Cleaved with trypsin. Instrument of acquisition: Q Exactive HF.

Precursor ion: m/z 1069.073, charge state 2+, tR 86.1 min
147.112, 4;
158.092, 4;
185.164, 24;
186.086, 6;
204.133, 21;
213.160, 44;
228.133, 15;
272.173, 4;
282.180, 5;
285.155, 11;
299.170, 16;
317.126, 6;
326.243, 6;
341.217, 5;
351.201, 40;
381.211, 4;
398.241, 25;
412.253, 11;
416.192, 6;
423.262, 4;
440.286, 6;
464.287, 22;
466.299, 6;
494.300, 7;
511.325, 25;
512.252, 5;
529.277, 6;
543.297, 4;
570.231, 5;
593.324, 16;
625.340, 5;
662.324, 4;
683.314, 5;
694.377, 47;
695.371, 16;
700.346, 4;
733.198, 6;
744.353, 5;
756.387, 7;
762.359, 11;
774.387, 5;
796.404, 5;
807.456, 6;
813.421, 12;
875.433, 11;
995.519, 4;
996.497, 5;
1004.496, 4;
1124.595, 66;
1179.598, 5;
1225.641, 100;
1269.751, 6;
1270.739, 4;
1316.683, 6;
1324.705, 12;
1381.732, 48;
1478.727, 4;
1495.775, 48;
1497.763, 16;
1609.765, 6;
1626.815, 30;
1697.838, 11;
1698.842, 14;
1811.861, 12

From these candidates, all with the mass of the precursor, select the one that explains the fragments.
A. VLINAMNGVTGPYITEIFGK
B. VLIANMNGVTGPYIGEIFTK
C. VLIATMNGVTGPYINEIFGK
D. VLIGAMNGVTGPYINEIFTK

Option A. Totals of matched b and y ions: 19 for A, 13 for B, 7 for C and 5 for D.

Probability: 0.99
Fragment annotation:
y1: 147.112
internal NA-CO: 158.092
a2: 185.164
internal NA: 186.086
y2: 204.133
b2: 213.160
internal IN: 228.133
internal INA: 299.170
internal NAM: 317.126
b3: 326.243
internal LIN: 341.217
y3: 351.201
internal LINA: 412.253
b4-NH3: 423.262
b4: 440.286
y4: 464.287
b5-NH3: 494.300
b5: 511.325
y5: 593.324
b6-NH3: 625.340
y6: 694.377
b8-NH3: 796.404
y7: 807.456
b8: 813.421
b10-H2O: 995.519
y10: 1124.595
y11: 1225.641
y12: 1324.705
y13: 1381.732
y14-NH3: 1478.727
y14: 1495.775
y15-NH3: 1609.765
y15: 1626.815
y16: 1697.838
y16 isotope: 1698.842